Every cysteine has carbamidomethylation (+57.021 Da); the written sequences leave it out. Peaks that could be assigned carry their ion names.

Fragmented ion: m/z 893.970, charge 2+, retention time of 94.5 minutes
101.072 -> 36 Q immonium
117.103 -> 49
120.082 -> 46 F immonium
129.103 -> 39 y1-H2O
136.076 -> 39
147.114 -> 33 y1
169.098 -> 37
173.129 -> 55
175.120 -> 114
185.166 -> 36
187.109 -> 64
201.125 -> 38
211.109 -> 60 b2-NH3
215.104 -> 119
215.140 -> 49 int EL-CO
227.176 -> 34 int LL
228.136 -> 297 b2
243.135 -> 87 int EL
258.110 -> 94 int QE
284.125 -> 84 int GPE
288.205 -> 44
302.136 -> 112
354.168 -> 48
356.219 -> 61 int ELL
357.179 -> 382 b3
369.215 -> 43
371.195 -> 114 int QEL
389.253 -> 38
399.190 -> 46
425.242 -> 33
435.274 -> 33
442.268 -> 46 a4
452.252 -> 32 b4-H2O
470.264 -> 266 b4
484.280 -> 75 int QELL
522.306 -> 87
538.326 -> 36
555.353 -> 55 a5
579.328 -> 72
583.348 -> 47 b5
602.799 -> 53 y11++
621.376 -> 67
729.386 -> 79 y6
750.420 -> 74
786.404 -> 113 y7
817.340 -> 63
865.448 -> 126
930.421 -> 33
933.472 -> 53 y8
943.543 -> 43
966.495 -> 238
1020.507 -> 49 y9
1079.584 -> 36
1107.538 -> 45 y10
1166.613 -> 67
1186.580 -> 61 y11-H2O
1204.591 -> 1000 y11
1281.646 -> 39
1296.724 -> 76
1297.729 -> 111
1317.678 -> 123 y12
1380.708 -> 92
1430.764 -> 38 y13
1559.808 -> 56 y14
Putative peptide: VQELLPSSFGPEDLQK (firm, 99%)
Elemental formula: C80H127N19O27 | Monoisotopic mass: 1785.9149 Da | Cleavages seen: 10 of 15 | Source protein: Cytidine deaminase (CDA, P32320)

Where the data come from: The biological source of the sample is Homo sapiens. Recorded for this sample: material: saliva; clinical group: healthy; fraction: 5. Tandem mass spectra were obtained by HCD.